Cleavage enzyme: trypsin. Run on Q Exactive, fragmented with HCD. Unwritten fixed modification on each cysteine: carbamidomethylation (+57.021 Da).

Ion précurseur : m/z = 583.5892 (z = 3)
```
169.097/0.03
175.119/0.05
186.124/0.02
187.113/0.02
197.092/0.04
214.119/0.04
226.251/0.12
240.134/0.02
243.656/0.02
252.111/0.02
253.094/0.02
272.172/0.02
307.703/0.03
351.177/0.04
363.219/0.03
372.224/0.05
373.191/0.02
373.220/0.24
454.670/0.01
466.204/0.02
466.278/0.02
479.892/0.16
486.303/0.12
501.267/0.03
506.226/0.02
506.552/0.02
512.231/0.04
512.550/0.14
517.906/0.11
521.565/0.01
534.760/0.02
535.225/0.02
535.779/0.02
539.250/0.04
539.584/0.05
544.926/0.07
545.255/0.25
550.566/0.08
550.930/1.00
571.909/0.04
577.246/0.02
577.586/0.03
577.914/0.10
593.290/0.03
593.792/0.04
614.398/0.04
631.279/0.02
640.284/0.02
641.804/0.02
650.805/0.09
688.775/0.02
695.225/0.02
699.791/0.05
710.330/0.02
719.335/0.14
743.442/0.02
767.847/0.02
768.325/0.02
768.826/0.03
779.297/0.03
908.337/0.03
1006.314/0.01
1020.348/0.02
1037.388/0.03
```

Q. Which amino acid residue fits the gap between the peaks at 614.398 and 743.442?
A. The observed gap, 129.044, agrees with the residue mass of glutamate (E), 129.043.

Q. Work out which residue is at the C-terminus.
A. Arginine [R].

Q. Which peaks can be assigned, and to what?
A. 175.119 is y1; 373.220 is y3; 187.113 is y3++; 486.303 is y4; 243.656 is y4++; 614.398 is y5; 307.703 is y5++; 743.442 is y6; 372.224 is y6++; 501.267 is y8++; 699.791 is y11++; 768.325 is y12++; 512.550 is y12+++; 550.566 is y13+++; 214.119 is b2; 351.177 is b3; 466.204 is b4; 1006.314 is b8; 688.775 is b11++; 363.219 is y6-H2O++; 535.779 is y9-H3PO4++; 593.290 is y10-H3PO4++; 650.805 is y11-H3PO4++; 719.335 is y12-H3PO4++; 197.092 is b2-NH3; 779.297 is b7-H3PO4; 908.337 is b8-H3PO4; 454.670 is b8-H3PO4++; 1037.388 is b9-H3PO4; 186.124 is a2; 550.930 is p-H3PO4+++; 577.586 is p-H2O+++; 577.914 is p-NH3+++; 252.111 is internal NH; 253.094 is internal HD; 593.792 is y10-H3PO4++ M+1; 768.826 is y12++ M+1

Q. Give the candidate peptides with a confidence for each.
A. {"VNHDDS(ph)EEEKLPTR": "99%"}